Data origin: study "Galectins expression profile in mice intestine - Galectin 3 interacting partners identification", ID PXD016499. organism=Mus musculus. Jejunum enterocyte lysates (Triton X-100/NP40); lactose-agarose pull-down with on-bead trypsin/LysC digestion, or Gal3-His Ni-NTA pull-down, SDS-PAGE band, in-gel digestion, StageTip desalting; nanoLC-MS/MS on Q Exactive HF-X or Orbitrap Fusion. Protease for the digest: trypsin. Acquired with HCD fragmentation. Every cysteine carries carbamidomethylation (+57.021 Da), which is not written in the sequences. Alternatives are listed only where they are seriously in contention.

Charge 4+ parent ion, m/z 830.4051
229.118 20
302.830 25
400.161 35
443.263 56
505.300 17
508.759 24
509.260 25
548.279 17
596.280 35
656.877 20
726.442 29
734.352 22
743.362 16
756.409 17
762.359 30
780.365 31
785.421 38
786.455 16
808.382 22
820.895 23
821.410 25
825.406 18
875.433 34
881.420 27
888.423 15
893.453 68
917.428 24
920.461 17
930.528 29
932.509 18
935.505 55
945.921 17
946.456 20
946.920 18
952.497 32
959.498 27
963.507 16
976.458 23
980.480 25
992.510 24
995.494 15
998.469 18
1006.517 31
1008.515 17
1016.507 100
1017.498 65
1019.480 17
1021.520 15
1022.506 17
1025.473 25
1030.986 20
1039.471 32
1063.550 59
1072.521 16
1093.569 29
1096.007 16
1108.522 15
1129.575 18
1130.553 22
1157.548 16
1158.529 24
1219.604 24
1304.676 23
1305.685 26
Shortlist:
1) DFHPVPSIIGINNDEYGWILPTIM[Oxidation]DPAQK and a sodium ion in place of a proton (+21.982 Da), position not fixed by the fragments, weak, 40%
Ion assignments: y4 = 443.263; y9 = 1016.507; y9++ = 508.759; y10 = 1129.575; b3 = 400.161; b5 = 596.280; b7 = 780.365; b8 = 893.453; b9 = 1006.517; b10 = 1063.550; b16++ = 917.428; b17++ = 945.921; b7-H2O = 762.359; b8-H2O = 875.433; y9++ 13C = 509.260